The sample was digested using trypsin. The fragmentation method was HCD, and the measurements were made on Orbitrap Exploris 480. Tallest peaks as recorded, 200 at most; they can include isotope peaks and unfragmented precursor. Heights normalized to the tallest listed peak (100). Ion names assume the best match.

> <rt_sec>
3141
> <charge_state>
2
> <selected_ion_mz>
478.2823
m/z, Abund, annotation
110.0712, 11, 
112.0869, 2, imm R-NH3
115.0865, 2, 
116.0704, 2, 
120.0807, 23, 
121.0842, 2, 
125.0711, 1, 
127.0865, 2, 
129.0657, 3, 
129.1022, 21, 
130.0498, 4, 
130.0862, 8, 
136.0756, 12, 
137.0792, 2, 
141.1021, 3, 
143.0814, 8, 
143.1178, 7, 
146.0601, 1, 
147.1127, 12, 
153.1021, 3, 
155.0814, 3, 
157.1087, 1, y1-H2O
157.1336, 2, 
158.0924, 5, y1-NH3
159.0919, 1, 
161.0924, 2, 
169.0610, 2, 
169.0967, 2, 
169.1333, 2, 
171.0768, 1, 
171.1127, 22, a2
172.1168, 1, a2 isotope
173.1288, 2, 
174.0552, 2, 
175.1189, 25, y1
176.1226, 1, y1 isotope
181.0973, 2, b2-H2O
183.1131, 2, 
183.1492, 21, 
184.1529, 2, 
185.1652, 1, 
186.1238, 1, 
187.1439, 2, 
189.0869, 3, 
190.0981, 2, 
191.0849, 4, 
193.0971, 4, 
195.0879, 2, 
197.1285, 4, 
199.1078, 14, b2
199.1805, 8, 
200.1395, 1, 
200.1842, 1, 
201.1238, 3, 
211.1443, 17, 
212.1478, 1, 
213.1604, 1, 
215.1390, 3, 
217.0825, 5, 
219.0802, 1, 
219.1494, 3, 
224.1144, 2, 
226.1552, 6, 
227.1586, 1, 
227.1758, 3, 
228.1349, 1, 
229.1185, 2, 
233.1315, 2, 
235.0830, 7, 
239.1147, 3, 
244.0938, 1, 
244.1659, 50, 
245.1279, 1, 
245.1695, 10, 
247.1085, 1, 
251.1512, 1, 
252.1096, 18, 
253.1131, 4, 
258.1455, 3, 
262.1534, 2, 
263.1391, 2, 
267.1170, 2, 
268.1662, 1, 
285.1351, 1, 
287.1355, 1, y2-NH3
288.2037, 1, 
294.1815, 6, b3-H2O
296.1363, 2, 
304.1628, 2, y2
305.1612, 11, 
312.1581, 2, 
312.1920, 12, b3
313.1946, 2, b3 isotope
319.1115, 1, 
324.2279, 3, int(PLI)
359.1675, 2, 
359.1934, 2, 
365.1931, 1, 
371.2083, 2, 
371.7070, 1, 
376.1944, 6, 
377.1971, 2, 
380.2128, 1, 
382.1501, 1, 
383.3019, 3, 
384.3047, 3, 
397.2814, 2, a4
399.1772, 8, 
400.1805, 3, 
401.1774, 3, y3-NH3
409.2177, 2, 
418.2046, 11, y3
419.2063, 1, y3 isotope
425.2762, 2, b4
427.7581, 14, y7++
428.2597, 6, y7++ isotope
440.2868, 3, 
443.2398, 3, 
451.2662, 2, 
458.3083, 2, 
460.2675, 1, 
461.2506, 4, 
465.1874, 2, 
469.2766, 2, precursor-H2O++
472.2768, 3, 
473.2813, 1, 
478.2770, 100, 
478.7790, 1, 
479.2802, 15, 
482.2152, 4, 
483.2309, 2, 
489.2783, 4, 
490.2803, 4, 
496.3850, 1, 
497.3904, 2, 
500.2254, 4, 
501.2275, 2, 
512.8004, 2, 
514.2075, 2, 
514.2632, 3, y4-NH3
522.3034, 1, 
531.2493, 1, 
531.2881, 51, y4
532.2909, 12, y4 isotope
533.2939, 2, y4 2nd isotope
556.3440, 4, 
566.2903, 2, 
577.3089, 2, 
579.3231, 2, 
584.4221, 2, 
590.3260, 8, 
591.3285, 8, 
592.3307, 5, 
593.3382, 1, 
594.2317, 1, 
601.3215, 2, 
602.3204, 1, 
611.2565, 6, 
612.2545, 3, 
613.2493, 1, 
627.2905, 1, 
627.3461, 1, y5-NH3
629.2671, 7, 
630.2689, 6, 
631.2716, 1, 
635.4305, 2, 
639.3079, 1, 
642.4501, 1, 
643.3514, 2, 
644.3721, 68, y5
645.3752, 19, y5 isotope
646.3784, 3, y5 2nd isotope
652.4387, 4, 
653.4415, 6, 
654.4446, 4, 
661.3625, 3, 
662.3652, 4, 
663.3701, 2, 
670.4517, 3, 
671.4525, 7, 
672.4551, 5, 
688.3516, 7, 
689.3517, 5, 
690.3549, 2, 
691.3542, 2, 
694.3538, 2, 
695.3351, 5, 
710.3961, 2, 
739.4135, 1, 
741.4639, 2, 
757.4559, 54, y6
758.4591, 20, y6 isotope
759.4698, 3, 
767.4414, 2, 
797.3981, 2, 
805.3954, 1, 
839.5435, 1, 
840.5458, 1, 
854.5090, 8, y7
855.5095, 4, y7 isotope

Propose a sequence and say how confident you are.
* TPLILNER (confident, 99%)
Probable second peptide in the scan: NHFTELSEIDPK (3+), giving y1 147.1127, y2 244.1659, b2 252.1096, y3 359.1934, b3 399.1772, y4 472.2768, b4 500.2254, y5 601.3215, b5 629.2671, y6 688.3516